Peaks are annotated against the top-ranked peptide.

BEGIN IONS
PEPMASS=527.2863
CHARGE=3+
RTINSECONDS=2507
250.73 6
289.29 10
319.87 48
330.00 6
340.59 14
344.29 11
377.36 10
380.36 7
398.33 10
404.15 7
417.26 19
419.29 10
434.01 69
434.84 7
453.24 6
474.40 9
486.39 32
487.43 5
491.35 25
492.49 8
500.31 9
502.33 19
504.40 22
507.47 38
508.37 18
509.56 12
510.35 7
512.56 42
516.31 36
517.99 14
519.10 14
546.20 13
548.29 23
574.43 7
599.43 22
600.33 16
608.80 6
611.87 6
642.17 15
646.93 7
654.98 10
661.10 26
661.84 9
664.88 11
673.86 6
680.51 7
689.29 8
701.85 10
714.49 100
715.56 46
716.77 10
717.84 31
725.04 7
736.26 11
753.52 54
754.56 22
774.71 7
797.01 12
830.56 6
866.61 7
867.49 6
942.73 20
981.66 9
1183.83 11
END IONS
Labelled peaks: 319.87 [y5++] | 753.52 [y6+ +D] | 377.36 [y6++] | 866.61 [y7+ +I] | 434.01 [y7++] | 981.66 [y8+ +D] | 491.35 [y8++] | 548.29 [y9++ +I] | 404.15 [y10+++ +D] | 654.98 [y11++ +V] | 486.39 [b4+] | 599.43 [b5+ +I] | 714.49 [b6+ +D] | 1183.83 [b10+] | 661.10 [b11++ +H] | 717.84 [b12++ +L] | 380.36 [y3-NH3+] | 507.47 [y4-H2O+] | 487.43 [b4+ iso1] | 715.56 [b6+ iso1] | 754.56 [y6+ iso1]
First choice: RDVDIDIDIQHLK
Confidence in the match: secure, 99%
Also possible: none found
Theoretical neutral mass: 1578.8366 Da
Protein: Uncharacterized protein (ACA1_393020, L8H2Q6)
Position in protein: 65-77
Observed mass: 1578.837 Da
Specificity: one end was not made by the enzyme

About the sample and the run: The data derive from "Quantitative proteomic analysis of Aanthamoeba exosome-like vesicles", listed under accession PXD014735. This sample is of Acanthamoeba castellanii origin. Conditions of this sample: strain: ATCC 30010; material: extracellular vesicles from culture supernatant; medium: PYG medium (proteose peptone yeast extract glucose); extract: exosome-like vesicle protein, trypsin digest, desalted. The protein sample was treated with trypsin for digestion. Measured on LTQ Orbitrap (CID). Expect fragment mass errors of up to 0.5 m/z.